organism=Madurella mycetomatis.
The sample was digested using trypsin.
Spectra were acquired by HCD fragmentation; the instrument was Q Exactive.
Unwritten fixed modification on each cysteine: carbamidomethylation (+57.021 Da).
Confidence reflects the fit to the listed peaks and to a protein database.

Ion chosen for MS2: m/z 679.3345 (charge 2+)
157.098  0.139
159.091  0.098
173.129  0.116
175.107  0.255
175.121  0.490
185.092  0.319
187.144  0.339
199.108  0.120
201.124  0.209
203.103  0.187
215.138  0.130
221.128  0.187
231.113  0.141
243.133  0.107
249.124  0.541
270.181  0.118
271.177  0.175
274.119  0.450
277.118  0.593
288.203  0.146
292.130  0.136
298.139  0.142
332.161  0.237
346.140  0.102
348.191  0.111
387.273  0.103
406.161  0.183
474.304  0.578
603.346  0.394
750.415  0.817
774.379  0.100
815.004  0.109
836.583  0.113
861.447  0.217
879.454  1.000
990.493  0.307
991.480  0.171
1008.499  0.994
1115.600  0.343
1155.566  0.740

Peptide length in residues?
11 residues.

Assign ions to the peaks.
y1 +R (175.121), y2 +L (288.203), y3 +V (387.273), y4 +S (474.304), y5 +E (603.346), y6 +F (750.415), y7 +E (879.454), y8 +E (1008.499), y9 +F (1155.566), b2 +TT (203.103), y2-NH3 (271.177), y7-H2O (861.447), y8-H2O (990.493), y8-NH3 (991.480), b2-H2O (185.092), b3-H2O (332.161), a2 (175.107), int(TF-CO) (221.128), int(TF-H2O) (231.113), int(TF) (249.124), int(FE) (277.118), int(FEE) (406.161)

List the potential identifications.
- TTFEEFESVLR: almost certain

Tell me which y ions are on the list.
y1, y2, y3, y4, y5, y6, y7, y8 and y9.